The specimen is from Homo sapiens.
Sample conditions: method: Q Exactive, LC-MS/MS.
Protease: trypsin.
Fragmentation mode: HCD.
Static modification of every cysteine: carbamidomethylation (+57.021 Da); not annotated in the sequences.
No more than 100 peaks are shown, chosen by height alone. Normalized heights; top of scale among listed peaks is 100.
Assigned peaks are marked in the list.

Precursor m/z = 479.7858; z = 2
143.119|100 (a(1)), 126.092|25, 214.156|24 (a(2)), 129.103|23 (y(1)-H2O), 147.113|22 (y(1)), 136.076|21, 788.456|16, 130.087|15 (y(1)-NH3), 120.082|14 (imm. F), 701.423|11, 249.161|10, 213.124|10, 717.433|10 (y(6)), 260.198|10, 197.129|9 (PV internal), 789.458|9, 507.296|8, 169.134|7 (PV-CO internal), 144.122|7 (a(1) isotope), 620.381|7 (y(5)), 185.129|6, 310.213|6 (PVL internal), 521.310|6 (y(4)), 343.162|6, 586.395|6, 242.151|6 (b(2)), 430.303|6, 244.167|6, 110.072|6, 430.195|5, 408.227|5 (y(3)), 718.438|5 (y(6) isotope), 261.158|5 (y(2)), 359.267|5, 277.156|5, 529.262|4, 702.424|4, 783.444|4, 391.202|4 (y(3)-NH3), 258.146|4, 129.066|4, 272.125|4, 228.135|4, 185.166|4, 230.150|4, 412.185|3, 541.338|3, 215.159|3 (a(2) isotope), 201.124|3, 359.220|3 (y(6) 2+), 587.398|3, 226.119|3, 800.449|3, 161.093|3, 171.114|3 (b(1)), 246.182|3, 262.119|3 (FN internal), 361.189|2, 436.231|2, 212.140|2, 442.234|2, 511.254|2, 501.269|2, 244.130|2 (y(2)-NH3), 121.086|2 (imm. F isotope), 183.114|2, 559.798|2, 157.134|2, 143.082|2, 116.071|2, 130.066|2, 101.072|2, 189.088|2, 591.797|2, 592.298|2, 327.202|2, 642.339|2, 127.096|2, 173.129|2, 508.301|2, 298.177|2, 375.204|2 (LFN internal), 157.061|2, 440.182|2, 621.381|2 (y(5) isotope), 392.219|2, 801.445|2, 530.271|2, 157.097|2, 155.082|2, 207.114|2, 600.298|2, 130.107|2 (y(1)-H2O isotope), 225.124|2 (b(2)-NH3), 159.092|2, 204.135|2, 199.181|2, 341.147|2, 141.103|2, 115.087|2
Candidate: (ac)-KAPVLFNK
Chance of being right: 90%
Molecular formula: C46H75N11O11; Observed mass: 957.557 Da; Residues the ladder does not order: none